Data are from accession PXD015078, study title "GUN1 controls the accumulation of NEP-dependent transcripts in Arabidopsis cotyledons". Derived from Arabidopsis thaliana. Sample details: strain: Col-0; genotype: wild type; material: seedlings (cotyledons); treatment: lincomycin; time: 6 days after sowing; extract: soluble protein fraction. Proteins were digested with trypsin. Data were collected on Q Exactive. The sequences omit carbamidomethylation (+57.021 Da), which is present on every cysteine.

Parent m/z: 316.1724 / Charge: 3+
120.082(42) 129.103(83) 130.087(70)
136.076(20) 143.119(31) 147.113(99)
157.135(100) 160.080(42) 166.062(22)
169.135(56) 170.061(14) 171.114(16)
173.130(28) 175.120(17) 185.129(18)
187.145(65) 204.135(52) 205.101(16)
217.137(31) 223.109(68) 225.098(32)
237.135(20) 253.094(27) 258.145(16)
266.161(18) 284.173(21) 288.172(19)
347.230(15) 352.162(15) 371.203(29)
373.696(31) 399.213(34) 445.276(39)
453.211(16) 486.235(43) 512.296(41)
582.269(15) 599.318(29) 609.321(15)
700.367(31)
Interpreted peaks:
120.082,imm. F
129.103,y1-H2O
130.087,y1-NH3
147.113,y1
173.130,a2
347.230,y3
352.162,internal VHD
373.696,y6++
453.211,b4
582.269,b5-H2O
609.321,y5
Likeliest peptide: TVHDFTVK - almost certain, 99%
Mods: none; Molecular formula: C43H67N11O13; Calculated monoisotopic mass: 945.4920 Da; Mass error: +3.6 ppm; Precursor neutral mass: 945.495 Da; Stretches of unproven order: T1-V2, T6-V7